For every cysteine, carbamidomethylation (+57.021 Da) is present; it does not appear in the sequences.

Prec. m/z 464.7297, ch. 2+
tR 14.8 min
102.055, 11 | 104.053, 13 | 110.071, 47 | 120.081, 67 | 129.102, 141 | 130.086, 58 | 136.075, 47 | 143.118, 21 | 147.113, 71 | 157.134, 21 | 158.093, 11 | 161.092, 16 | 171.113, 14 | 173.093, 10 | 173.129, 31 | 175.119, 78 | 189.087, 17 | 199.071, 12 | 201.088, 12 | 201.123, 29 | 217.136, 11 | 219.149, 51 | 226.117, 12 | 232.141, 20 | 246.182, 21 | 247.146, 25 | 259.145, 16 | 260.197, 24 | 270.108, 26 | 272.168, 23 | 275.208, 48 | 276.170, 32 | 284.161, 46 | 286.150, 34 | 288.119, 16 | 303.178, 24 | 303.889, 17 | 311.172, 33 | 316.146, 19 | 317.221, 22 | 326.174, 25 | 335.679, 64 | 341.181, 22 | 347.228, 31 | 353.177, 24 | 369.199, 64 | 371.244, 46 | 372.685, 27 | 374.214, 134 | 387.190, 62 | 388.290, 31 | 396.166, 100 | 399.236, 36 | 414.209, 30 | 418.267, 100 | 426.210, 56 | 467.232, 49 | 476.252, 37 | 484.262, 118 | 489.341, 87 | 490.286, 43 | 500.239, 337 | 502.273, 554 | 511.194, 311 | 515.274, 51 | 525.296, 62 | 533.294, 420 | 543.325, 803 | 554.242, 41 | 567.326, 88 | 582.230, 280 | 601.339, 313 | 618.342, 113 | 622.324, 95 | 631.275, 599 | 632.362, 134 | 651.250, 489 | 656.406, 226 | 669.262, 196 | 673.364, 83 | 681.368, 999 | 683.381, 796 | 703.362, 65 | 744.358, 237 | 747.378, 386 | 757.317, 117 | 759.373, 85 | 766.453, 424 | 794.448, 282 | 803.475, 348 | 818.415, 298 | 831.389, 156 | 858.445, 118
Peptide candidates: {"[Gln->pyro-Glu]-QFHDASIK": "99%"}
Chemical formula: C42H61N11O13
Monoisotopic mass: 927.4450 Da
Mass error: -0.2 ppm
Intensity explained: 20%
Cleavages seen: 6 of 7
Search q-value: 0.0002
Source protein: 60S ribosomal protein L18a (PPAR00522_LOCUS14045, A0A7S0YJ75)
Measured neutral mass: 927.445 Da
Fragment annotation: 147.113 [y1] | 260.197 [y2] | 347.228 [y3] | 418.267 [y4] | 533.294 [y5] | 335.679 [y6^2] | 396.166 [b3] | 511.194 [b4] | 582.230 [b5] | 669.262 [b6] | 129.102 [y1-18] | 130.086 [y1-17] | 201.123 [y4-17^2] | 651.250 [b6-18] | 110.071 [Imm-H] | 120.081 [Imm-F]

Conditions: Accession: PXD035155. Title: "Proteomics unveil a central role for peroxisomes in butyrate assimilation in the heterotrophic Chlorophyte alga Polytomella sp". The sample analysed here came from Polytomella sp. SAG 198.80. Conditions of this sample: strain: SAG 198.80; material: cells; medium: HAP medium with acetate (1 gC/L); time: exponential growth phase. For digestion, trypsin was used. Acquisition was done on Q Exactive HF.